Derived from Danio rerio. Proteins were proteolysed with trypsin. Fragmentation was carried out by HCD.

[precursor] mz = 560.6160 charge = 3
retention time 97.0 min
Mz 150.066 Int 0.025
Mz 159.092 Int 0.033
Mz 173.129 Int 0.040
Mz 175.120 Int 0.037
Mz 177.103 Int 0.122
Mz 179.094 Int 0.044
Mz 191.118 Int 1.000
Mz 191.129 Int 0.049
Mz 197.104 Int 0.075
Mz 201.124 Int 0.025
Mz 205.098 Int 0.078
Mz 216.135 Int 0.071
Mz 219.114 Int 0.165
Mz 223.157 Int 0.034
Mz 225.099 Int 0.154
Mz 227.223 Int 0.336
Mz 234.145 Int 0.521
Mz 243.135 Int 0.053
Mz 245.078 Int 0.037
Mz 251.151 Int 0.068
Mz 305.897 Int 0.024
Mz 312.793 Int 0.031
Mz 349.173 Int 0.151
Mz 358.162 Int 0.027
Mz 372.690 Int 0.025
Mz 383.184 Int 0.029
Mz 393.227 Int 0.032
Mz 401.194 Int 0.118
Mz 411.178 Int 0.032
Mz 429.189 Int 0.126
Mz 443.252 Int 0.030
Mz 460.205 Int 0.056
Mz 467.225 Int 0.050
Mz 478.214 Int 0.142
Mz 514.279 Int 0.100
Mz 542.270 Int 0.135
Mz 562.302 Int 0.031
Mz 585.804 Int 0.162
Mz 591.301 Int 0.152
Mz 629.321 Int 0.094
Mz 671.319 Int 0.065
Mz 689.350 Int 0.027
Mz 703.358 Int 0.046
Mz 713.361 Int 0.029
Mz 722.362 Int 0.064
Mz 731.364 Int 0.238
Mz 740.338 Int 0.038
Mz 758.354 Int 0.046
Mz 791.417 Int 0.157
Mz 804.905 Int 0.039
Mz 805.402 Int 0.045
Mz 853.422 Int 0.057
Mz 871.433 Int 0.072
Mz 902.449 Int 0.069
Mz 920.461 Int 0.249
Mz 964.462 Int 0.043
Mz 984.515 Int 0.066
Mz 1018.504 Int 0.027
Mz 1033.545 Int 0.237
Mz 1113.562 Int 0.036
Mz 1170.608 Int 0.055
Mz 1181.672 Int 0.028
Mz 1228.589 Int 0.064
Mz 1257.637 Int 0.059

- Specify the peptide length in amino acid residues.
  15 residues long.

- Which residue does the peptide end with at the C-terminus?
  Lysine (K)

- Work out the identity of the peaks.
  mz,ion
234.145,y2
349.173,y3
478.214,y4
591.301,y5
791.417,y7
920.461,y8
1033.545,y9
1170.608,y10
585.804,y10^2+
1257.637,y11
629.321,y11^2+
731.364,y13^2+
804.905,y14^2+
219.114,b2
216.135,y2-18
460.205,y4-18
902.449,y8-18
722.362,y13-18^2+
191.118,a2
173.129,int(SL-28)
177.103,int(FG-28)
197.104,int(SH-28)
201.124,int(SL)
205.098,int(FG)
223.157,int(HL-28)
225.099,int(SH)
243.135,int(LE)
245.078,int(ED)
251.151,int(HL)
358.162,int(LED)
429.189,int(GFSH)
443.252,int(LESL)
467.225,int(SHLE)
805.402,y14^2+ isotope

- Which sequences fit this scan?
  AFGFSHLESLLEDSK
Chance of being right: 0.99
Could also be: none found

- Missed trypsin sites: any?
  Zero.

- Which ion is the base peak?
  Peak m/z 191.118 -> a2: the first 2 residues (AF), charge 1+, minus CO.